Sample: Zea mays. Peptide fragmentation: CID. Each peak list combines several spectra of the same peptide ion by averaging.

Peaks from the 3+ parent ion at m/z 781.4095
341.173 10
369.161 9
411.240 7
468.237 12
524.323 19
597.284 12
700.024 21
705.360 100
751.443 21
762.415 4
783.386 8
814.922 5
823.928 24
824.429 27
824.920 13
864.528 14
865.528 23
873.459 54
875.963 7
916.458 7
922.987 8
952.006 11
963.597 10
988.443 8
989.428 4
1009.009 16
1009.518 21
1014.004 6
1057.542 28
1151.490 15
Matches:
- DLPDGVVSGDFNYVINLLVHR	firm
Mods: none; Calculated mass: 2341.2066 Da; Intensity explained: 76%; Cleavages seen: 11 of 20; Source protein: Anthocyanidin 3-O-glucosyltransferase (BZ1, P16166); Taxon: Zea mays
Fragment assignments: 411.240 y3 | 468.237 int(PDGVV) | 524.323 y4 | 597.284 b6 | 705.360 y19^3 | 751.443 y6 | 783.386 b8 | 814.922 y14-H2O^2 | 823.928 y14^2 | 824.429 y14^2 iso1 | 824.920 y14^2 iso2 | 864.528 y7 | 873.459 y15^2 | 922.987 y16^2 | 963.597 y8 | 1009.009 y18^2 | 1009.518 y18^2 iso1 | 1057.542 y19^2